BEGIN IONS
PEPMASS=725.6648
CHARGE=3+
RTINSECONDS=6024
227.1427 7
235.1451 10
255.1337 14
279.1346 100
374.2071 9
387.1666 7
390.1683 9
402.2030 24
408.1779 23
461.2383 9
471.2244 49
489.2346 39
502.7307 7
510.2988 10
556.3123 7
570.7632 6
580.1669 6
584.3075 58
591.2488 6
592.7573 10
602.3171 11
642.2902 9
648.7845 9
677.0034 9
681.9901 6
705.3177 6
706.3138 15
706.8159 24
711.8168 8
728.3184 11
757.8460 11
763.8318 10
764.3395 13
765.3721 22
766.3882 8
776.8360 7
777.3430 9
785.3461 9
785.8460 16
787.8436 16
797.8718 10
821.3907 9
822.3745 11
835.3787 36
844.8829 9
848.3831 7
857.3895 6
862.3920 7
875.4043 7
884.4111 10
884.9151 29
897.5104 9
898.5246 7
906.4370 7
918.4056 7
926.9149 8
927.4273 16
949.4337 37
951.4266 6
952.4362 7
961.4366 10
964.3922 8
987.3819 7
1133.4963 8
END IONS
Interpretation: RKM[+15.9949]SGGSTMSSGGGNTNNSNSK
Est. probability: 45%
Runners-up: RKMSGGSTM[+15.9949]SSGGGNTNNSNSK, 15%; something unlisted, 40%
The doubt is over which residue is modified.
Precursor neutral mass: 2173.973 Da
Marked peaks for the leading candidate:
y7: 764.3395
y15++: 728.3184
b8: 821.3907
b9: 952.4362
b15++: 706.3138
y9-NH3: 918.4056
b8-H2O++: 402.2030
b15++ 13C: 706.8159

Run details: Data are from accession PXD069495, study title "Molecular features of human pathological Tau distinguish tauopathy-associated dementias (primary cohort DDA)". The sample originates from Homo sapiens. Conditions of this sample: material: cerebral cortex; clinical group: chronic traumatic encephalopathy; extract: sarkosyl-insoluble fraction. The sample was digested using trypsin. Recorded on timsTOF Pro.